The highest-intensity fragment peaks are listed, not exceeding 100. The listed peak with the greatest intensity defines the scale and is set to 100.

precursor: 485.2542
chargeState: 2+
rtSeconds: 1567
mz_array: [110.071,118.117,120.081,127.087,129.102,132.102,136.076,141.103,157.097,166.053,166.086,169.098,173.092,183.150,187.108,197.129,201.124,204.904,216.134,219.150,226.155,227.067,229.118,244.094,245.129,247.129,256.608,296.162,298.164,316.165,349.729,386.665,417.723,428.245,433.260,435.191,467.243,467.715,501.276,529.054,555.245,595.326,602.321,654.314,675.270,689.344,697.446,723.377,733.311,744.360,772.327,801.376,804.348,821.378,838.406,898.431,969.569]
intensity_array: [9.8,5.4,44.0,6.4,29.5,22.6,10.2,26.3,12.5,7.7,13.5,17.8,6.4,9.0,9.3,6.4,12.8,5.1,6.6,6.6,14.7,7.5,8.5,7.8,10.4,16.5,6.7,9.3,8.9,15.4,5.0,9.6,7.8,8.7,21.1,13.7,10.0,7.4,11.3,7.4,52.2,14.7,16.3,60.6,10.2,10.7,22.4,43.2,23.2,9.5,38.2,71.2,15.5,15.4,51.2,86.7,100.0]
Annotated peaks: y1 +L (132.102), y2 +D (247.129), y7 (744.360), b2 +KP (226.155), b6 (595.326), b6²⁺ (298.164), b7 +Q (723.377), b8 +D (838.406), y2-H2O (229.118), b8-NH3 (821.378)
Best candidate: KPPSNAQDL [very strong, 98%]
PTMs: none
Chemical formula: C41H68N12O15
Theoretical neutral mass: 968.4927 Da
Precursor error: +1.2 ppm
Backbone bonds with an ion: 4 of 8
Protein match: Ubiquitin carboxyl-terminal hydrolase 25 (USP25, Q9UHP3)
Location: 201-209
Organism: Homo sapiens
Measured neutral mass: 968.494 Da
Order not fixed by the main ion series: K1-P2, P3-A6

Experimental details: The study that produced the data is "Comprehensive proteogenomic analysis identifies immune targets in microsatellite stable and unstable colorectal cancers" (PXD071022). Organism of origin: Homo sapiens. Recorded for this sample: material: primary tumor tissue (colon); clinical group: mucinous adenocarcinoma; extract: HLA class I peptides (W6/32 immunoprecipitation). No protease was used to prepare these peptides. Analysis was carried out on Orbitrap Ascend.